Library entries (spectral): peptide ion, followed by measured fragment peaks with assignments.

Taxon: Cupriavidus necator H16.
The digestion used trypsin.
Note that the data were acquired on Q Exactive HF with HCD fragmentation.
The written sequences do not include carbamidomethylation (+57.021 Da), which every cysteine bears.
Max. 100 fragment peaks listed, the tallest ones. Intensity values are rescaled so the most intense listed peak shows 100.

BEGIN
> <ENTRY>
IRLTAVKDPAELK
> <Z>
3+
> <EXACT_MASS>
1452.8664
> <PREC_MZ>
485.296
#M/Z,relative abundance,label
129.102,100,y1-H2O+
557.330,48,y5+
654.432,39,b6+
555.361,34,b5+
449.280,32,b8++
147.113,28,y1+
120.081,24,
626.435,21,a6+
702.369,21,
260.197,20,y2+
130.086,20,y1-NH3+
672.355,19,y6+
589.283,17,
298.140,15,PAE internal
744.401,15,
597.846,13,b11++
888.468,12,
136.076,12,
800.452,11,y7+
177.102,11,
519.278,11,
143.118,11,
426.221,11,
131.082,11,
897.552,11,b8+
186.124,10,
546.766,10,
199.181,10,
110.072,9,
175.087,9,
175.119,9,
169.097,9,
101.071,8,
279.169,8,y5++
671.457,8,
159.077,8,
440.274,8,b8-H2O++
262.140,8,
349.172,7,
413.166,7,DPAE internal
141.102,7,
411.224,7,PAEL internal
692.325,7,
400.730,6,y7++
527.367,6,a5+
490.252,6,
514.767,6,
782.526,6,b7+
198.087,5,
169.134,5,
275.171,5,
746.404,5,
141.066,5,
127.087,5,b2-NH3++
244.129,5,
211.378,4,
616.811,4,
226.118,4,
215.139,4,
507.796,4,
444.738,4,
171.113,4,
187.144,4,
460.276,4,y4+
227.175,4,
258.145,4,
289.162,4,
139.087,4,
113.071,4,
253.166,4,b2-NH3+
387.225,4,
399.709,4,
526.251,4,
199.108,4,
607.240,4,
820.353,4,
375.224,3,
653.410,3,
201.124,3,
124.039,3,
648.812,3,
549.316,3,
389.240,3,y3+
205.065,3,
378.219,3,
541.261,3,
371.229,3,y3-H2O+
589.230,3,
798.413,3,
318.109,3,
1028.527,3,
213.087,3,
620.300,3,
242.187,3,y2-H2O+
511.335,3,
228.135,3,
159.113,3,
284.124,3,DPA internal
200.139,3,
583.848,3,y11-H2O++
END
ID confidence: secure